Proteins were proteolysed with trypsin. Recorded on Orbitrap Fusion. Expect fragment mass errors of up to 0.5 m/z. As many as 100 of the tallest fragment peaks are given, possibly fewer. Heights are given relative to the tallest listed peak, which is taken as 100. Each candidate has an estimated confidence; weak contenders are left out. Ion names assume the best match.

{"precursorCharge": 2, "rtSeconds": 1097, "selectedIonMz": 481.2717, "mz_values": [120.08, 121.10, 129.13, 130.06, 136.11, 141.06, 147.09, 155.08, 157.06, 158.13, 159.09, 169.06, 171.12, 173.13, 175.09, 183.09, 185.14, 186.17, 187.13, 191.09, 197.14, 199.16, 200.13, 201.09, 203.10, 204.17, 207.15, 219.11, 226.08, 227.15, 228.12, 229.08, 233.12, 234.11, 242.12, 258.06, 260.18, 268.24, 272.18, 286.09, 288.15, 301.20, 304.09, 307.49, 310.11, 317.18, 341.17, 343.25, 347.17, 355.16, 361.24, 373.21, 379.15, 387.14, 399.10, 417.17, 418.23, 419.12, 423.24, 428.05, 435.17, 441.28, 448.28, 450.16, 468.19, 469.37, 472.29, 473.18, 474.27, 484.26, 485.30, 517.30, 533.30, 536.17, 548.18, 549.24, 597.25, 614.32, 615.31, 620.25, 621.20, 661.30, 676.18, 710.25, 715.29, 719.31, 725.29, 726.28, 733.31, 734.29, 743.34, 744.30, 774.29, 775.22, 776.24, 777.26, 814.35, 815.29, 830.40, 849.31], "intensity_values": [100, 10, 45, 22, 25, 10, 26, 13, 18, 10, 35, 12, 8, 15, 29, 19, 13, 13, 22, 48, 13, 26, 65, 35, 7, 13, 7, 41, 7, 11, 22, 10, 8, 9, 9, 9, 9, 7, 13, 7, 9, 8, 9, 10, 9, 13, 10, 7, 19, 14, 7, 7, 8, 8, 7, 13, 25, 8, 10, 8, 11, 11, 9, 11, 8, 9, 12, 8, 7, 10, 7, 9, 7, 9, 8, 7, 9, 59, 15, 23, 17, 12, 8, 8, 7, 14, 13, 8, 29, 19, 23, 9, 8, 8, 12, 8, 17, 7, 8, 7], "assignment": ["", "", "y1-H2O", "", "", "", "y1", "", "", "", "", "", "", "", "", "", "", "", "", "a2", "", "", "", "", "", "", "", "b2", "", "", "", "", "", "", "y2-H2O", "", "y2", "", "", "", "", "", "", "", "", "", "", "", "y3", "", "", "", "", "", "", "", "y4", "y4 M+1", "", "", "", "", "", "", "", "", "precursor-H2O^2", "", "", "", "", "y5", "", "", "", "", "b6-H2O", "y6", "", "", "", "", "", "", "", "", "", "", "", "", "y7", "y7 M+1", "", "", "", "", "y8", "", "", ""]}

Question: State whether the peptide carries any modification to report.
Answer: The answer is no.

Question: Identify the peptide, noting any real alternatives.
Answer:
  FAEPVASLK, confident

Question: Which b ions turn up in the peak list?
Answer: b2.

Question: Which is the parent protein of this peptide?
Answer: Hat-trick, isoform D (htk, Q9VWP5, Drosophila melanogaster), residues 1250 to 1258.

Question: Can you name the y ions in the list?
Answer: y1, y2, y3, y4, y5, y6, y7 and y8.